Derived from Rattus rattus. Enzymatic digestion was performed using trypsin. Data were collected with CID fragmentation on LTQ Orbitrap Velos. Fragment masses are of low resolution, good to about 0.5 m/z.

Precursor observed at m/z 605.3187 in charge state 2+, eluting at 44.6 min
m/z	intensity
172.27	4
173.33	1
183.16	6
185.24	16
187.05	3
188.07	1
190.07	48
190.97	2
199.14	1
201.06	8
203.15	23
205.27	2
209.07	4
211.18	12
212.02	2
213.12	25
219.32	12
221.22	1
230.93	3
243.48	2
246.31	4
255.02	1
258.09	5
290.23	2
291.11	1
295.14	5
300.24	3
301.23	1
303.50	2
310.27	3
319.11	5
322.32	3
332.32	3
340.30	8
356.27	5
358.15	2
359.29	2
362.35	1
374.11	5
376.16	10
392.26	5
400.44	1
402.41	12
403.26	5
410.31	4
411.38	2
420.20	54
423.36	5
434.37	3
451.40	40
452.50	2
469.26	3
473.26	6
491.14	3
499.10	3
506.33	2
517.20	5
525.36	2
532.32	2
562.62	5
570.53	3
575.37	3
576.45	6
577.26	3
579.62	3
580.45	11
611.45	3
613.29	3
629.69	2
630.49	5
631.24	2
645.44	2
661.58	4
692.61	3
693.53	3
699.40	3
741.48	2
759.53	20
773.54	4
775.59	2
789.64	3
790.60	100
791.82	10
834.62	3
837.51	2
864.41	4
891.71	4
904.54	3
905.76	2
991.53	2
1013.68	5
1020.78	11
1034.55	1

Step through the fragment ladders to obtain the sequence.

The precursor ion at m/z 605.3187 carries charge 2+, so its neutral mass is 1208.623 Da.

The y-ion series, read from the C-terminus, with a start of 19.018 (water plus a proton):
y1 451.40: +432.38 = K(+304.21)
y2 580.45: +129.05 = E
y3 693.53: +113.08 = L/I
y4 790.60: +97.07 = P
y5 891.71: +101.11 = T
y6 1020.78: +129.07 = E
From: last y ion; to: whole peptide (MH+); difference: 188.85 = a gap, left open

b ladder, starting at 1.007 for a proton, read from the N-terminus:
b ion 190.07: +189.06 = a gap, left open
b ion 319.11: +129.04 = E
b ion 420.20: +101.09 = T
b ion 517.20: +97.00 = P
b ion 630.49: +113.29 = L/I
b ion 759.53: +129.04 = E
Step from the final b ion to the whole peptide (MH+ - H2O): 432.09 = K(+304.21)

Combined: <gap 189.06>ETPLEK[iTRAQ8plex]. These steps give only the mass of each gap. Read L as L or I.

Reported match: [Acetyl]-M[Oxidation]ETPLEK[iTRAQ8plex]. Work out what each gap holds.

189.06 = [Acetyl]-M[Oxidation] (calculated 189.046)
Calculated mass 1208.627 Da; observed 1208.623 Da.

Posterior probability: 99%
Marked peaks: 451.40 -> y_1 +K[iTRAQ8plex]; 580.45 -> y_2 +E; 693.53 -> y_3 +L; 790.60 -> y_4 +P; 891.71 -> y_5 +T; 1020.78 -> y_6 +E; 190.07 -> b_1 +[Acetyl]-M[Oxidation]; 319.11 -> b_2 +E; 420.20 -> b_3 +T; 517.20 -> b_4 +P; 630.49 -> b_5 +L; 759.53 -> b_6 +E; 434.37 -> y_1-NH3; 773.54 -> y_4-NH3; 402.41 -> b_3-H2O; 392.26 -> a_3; 452.50 -> y_1 isotope